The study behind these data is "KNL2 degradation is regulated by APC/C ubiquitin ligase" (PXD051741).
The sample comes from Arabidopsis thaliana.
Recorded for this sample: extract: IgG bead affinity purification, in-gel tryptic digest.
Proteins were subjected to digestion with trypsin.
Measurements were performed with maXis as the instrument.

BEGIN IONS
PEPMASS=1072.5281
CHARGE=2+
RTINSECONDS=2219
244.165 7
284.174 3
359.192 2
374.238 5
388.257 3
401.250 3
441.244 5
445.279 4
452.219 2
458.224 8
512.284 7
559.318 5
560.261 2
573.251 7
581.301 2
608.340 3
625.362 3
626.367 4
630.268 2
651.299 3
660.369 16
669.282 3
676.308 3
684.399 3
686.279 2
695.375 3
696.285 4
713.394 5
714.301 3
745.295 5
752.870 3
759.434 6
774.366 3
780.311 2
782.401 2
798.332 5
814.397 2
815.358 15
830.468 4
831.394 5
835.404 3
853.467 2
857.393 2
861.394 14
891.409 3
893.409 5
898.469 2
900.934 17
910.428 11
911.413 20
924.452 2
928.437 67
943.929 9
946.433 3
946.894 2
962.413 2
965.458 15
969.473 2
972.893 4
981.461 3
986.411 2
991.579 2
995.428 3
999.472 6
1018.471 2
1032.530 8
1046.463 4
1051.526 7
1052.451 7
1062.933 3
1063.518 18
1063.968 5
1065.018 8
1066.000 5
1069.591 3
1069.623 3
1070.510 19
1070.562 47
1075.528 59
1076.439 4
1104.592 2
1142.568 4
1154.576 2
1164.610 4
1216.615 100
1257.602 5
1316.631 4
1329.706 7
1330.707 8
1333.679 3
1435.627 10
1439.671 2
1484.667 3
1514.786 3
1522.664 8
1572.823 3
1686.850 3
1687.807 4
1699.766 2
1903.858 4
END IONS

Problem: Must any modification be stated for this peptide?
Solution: Yes, the peptide bears deamidation on N5.

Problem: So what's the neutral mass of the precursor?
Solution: Using (m/z − 1.00728) × 2, the mass is 2143.042 Da.

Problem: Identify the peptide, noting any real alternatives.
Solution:
1. TIENN[Deamidated]GGQIPSSDAVTNAQVK | very strong

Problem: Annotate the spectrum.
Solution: 374.238 is y3; 445.279 is y4; 559.318 is y5; 660.369 is y6; 759.434 is y7; 830.468 is y8; 1032.530 is y10; 1216.615 is y12; 1329.706 is y13; 1514.786 is y15; 1686.850 is y17; 900.934 is y18²⁺; 965.458 is y19²⁺; 458.224 is b4; 573.251 is b5; 630.268 is b6; 815.358 is b8; 928.437 is b9; 1484.667 is b15; 1699.766 is b17; 835.404 is y17-NH3²⁺; 669.282 is b7-H2O; 798.332 is b8-NH3; 910.428 is b9-H2O; 911.413 is b9-NH3; 1063.518 is precursor-H2O²⁺; 1330.707 is y13+i